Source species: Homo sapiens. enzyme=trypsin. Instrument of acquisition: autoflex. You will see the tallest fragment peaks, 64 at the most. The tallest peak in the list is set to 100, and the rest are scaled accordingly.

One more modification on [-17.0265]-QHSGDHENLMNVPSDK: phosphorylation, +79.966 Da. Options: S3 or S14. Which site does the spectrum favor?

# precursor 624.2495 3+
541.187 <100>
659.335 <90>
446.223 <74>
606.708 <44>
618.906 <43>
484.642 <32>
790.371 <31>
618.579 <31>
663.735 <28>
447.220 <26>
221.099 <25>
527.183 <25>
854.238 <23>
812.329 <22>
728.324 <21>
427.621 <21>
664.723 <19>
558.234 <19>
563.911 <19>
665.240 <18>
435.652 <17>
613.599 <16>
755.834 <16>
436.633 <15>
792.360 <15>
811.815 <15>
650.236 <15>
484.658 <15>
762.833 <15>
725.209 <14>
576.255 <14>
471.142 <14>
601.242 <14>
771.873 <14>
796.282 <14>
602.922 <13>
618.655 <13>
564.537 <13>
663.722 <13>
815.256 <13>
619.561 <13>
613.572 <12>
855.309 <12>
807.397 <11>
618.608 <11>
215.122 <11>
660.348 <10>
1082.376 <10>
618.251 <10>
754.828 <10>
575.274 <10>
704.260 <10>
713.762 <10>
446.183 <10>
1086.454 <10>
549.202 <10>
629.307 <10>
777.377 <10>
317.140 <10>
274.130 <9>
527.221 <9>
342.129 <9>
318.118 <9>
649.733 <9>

Answer: S3 ([-17.0265]-QHS[+79.9663]GDHENLMNVPSDK). The assignment to S3 agrees with y4 at 446.223, b9^2 at 541.187 and y6 at 659.335, while the assignment to S14 does not.

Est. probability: 0.99
Labelled peaks:
a2 221.099
b3-H3PO4 318.118
b7^2 427.621
b8-H3PO4^2 435.652
y4 446.223
b8^2 484.642
b9^2 541.187
b10^2 606.708
precursor-H2O^3 618.251
precursor-NH3^3 618.579
y6 659.335
b11^2 663.735
b12-H2O^2 704.260
b6 725.209
y13^2 728.324
y14-H3PO4^2 762.833
y7 790.371
y14^2 811.815
b7 854.238